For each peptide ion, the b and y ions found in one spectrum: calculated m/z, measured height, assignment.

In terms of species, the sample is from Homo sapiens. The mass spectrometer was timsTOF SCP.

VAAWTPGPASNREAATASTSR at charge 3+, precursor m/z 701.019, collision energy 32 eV
428.229=9% "b4",525.270=40% "y10++",529.277=39% "b5",626.330=19% "b6",693.353=47% "y7",709.853=35% "y14++",786.890=100% "y16++",837.414=38% "y17++",930.453=44% "y18++"

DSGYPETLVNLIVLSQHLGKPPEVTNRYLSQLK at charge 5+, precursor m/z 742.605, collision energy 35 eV
260.088=65% "b3",388.255=89% "y3",423.151=62% "b4",611.351=77% "y10++",649.246=8% "b6",750.294=19% "b7",751.435=65% "y6",772.925=100% "y13++",863.378=44% "b8",990.555=51% "y17++"
1561.319=8% "b28++"

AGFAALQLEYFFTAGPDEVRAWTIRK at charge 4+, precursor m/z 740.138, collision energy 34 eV
276.134=50% "b3",347.171=57% "b4",418.208=32% "b5",531.293=72% "b6",659.351=76% "b7",685.881=76% "y11++",714.391=100% "y12++",749.910=41% "y13++",772.435=26% "b8",800.434=50% "y14++"
873.968=55% "y15++",901.478=34% "b9",1029.034=26% "y17++",1064.541=30% "b10",1211.609=32% "b11"

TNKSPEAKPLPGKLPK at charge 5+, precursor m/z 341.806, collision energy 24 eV
357.250=100% "y3",431.225=43% "b4",542.366=59% "y5",582.325=81% "b11++",639.419=53% "y6",657.320=58% "b6",752.503=46% "y7",849.556=37% "y8"

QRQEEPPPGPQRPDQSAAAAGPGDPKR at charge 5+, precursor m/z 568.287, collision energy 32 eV
335.188=76% "y6++",336.159=24% "b5++",363.698=26% "y7++",384.685=21% "b6++",399.217=2% "y8++",400.267=100% "y3",413.226=25% "b3",433.212=39% "b7++",434.735=29% "y9++",505.773=30% "y11++"
515.294=10% "y4",542.268=5% "b4",572.315=21% "y5",613.318=14% "y13++",669.368=35% "y6",671.311=38% "b5",726.389=19% "y7",768.363=18% "b6",797.408=26% "y16++",797.426=19% "y8"
868.464=8% "y9",938.475=20% "y19++",939.501=12% "y10",987.001=15% "y20++"

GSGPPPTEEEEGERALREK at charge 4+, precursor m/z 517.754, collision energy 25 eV
299.135=50% "b4",396.188=33% "b5",479.775=54% "y8++",544.296=37% "y9++",594.288=100% "b7",673.339=54% "y11++",737.860=60% "y12++",788.384=40% "y13++",836.910=65% "y14++",852.373=5% "b9"
885.437=45% "y15++"

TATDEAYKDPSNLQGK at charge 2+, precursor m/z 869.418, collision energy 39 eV
332.193=74% "y3",589.246=60% "b6",743.405=100% "y7",752.310=70% "b7",880.405=10% "b8",995.432=97% "b9"

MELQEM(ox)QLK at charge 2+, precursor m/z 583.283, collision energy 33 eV
260.197=63% "y2",261.090=78% "b2",374.174=63% "b3",388.255=32% "y3",502.233=39% "b4",535.291=30% "y4",631.276=36% "b5",664.333=35% "y5",778.311=44% "b6",792.392=85% "y6"
905.476=100% "y7",1019.454=39% "b8",1034.519=54% "y8"

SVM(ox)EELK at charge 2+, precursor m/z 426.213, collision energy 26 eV
260.197=76% "y2",389.239=84% "y3",463.186=74% "b4",518.282=91% "y4",665.317=100% "y5",705.312=51% "b6",764.386=55% "y6"

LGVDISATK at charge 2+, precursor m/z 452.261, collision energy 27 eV
270.181=48% "b3",319.198=23% "y3",385.208=100% "b4",406.230=42% "y4",498.292=17% "b5",519.314=69% "y5",634.341=85% "y6",656.361=89% "b7",733.409=72% "y7",790.430=100% "y8"

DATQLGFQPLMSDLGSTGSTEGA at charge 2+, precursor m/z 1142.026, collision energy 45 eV
377.167=100% "y4",521.220=66% "y6",709.300=56% "y8",733.352=19% "b7",1081.464=23% "y12"

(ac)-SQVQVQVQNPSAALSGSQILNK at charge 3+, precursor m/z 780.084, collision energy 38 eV
258.108=74% "b2",357.177=88% "b3",485.235=80% "b4",584.304=89% "b5",615.382=100% "y5",759.436=51% "y7",811.431=38% "b7",846.468=56% "y8",927.508=66% "y18++",959.552=55% "y9"
1030.589=70% "y10",1053.532=61% "b9",1101.626=38% "y11",1285.711=27% "y13"